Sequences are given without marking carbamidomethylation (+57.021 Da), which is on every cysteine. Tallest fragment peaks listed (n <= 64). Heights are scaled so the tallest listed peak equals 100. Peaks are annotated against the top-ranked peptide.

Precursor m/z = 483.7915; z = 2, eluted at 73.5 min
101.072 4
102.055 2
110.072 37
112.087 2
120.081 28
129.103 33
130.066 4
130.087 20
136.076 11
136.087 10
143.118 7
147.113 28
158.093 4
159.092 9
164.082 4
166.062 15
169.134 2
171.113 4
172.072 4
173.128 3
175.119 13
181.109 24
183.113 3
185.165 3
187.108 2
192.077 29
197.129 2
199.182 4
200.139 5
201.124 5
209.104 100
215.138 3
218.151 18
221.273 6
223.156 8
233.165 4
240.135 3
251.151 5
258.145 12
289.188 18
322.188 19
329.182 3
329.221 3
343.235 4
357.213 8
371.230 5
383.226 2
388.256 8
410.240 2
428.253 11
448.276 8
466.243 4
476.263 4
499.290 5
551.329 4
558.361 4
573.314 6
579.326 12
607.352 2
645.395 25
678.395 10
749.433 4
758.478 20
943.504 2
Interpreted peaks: 209.104 b2; 110.072 imm H; 129.103 y1-H2O; 147.113 y1; 645.395 y7; 181.109 a2; 758.478 y8; 130.087 y1-NH3; 322.188 b3; 289.188 y3; 218.151 y2; 258.145 internal ISG; 579.326 b6; 678.395 b7; 223.156 internal HI-CO; 388.256 y4; 448.276 y9²⁺; 357.213 internal SGLV; 143.118 internal GL-CO; 200.139 y2-H2O; 201.124 y2-NH3; 251.151 internal HI; 371.230 y4-NH3; 558.361 y6; 749.433 b8; 171.113 internal GL; 551.329 a6; 466.243 b5; 240.135 internal ISG-H2O
Assignment: AHISGLVAAK (confidence 99%)
Modified residues: none
Chemical formula: C43H75N13O12
Calculated mass: 965.5658 Da
Mass error: +2.7 ppm
Cleavages seen: 9 of 9
From protein: Serine hydroxymethyltransferase, mitochondrial (SHMT2, P34897)
Precursor neutral mass: 965.568 Da
Order taken from the database: none

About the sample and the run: The origin of the sample is Homo sapiens. The sample: material: liver tissue; method: LC-MS/MS, Q Exactive HF. Precursors were fragmented using HCD.